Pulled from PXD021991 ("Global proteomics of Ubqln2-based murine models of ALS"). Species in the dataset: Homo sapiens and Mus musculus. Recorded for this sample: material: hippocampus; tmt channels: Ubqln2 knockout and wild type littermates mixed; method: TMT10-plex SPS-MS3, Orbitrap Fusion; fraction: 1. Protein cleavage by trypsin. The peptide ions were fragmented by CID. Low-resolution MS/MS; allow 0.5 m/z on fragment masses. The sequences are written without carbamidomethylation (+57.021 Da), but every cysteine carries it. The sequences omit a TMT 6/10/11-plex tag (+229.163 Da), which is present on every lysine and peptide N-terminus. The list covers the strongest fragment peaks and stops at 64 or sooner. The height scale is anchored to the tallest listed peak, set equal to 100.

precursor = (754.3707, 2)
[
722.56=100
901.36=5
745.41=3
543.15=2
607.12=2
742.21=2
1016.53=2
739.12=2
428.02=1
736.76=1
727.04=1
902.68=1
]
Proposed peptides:
1) M[Oxidation]DDSSYTSK, probability 90%
Monoisotopic mass: 1506.7278 Da
Precursor mass error: -0.6 ppm
Bonds covered: 1 of 8
Precursor neutral mass: 1506.727 Da
Residues whose order the peaks leave open: M1-D3, S4-K9
Ion assignments: 607.12 [b3] | 745.41 [p-H2O^2] | 901.36 [y6]